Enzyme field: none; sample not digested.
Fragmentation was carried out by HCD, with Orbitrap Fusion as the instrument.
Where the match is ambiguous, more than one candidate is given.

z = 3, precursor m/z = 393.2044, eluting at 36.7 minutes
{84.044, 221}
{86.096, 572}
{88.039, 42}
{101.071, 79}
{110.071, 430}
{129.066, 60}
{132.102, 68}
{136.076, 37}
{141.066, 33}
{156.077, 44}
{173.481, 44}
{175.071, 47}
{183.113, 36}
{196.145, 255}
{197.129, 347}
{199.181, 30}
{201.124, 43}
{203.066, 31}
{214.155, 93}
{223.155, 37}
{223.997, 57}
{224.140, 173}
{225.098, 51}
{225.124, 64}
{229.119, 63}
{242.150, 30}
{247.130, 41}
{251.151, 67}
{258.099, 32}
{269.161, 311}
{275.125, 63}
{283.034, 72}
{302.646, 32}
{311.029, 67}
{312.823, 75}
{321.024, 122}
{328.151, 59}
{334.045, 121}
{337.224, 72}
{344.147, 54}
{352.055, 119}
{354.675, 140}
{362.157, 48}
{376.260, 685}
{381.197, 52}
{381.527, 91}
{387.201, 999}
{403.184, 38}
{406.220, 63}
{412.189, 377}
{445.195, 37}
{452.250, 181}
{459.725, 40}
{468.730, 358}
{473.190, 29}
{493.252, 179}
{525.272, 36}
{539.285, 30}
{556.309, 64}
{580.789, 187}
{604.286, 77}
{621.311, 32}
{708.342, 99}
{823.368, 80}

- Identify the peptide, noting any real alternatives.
  QLLDSQSHHL
Estimated confidence: 0.99
Alternative assignments: none close

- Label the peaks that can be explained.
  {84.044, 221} [imm(Q-NH3)]
{86.096, 572} [imm(L/I)]
{88.039, 42} [imm(D)]
{101.071, 79} [a1]
{110.071, 430} [imm(H)]
{129.066, 60} [n/a]
{132.102, 68} [y1]
{136.076, 37} [n/a]
{141.066, 33} [n/a]
{156.077, 44} [n/a]
{173.481, 44} [n/a]
{175.071, 47} [internal-DS-CO]
{183.113, 36} [n/a]
{196.145, 255} [n/a]
{197.129, 347} [n/a]
{199.181, 30} [n/a]
{201.124, 43} [internal-LD-CO]
{203.066, 31} [internal-DS]
{214.155, 93} [a2]
{223.155, 37} [n/a]
{223.997, 57} [n/a]
{224.140, 173} [b2-H2O]
{225.098, 51} [internal-SH]
{225.124, 64} [b2-NH3]
{229.119, 63} [internal-LD]
{242.150, 30} [b2]
{247.130, 41} [y4(2+)]
{251.151, 67} [y2-H2O]
{258.099, 32} [n/a]
{269.161, 311} [y2]
{275.125, 63} [y7(3+)]
{283.034, 72} [n/a]
{302.646, 32} [y5-NH3(2+)]
{311.029, 67} [n/a]
{312.823, 75} [y8(3+)]
{321.024, 122} [n/a]
{328.151, 59} [n/a]
{334.045, 121} [n/a]
{337.224, 72} [b3-H2O]
{344.147, 54} [internal-SHH-H2O]
{352.055, 119} [n/a]
{354.675, 140} [y6(2+)]
{362.157, 48} [internal-SHH]
{376.260, 685} [n/a]
{381.197, 52} [n/a]
{381.527, 91} [n/a]
{387.201, 999} [p-H2O(3+)]
{403.184, 38} [y7-H2O(2+)]
{406.220, 63} [y3]
{412.189, 377} [y7(2+)]
{445.195, 37} [n/a]
{452.250, 181} [b4-H2O]
{459.725, 40} [y8-H2O(2+)]
{468.730, 358} [y8(2+)]
{473.190, 29} [n/a]
{493.252, 179} [y4]
{525.272, 36} [y9(2+)]
{539.285, 30} [b5-H2O]
{556.309, 64} [n/a]
{580.789, 187} [n/a]
{604.286, 77} [y5-NH3]
{621.311, 32} [y5]
{708.342, 99} [y6]
{823.368, 80} [y7]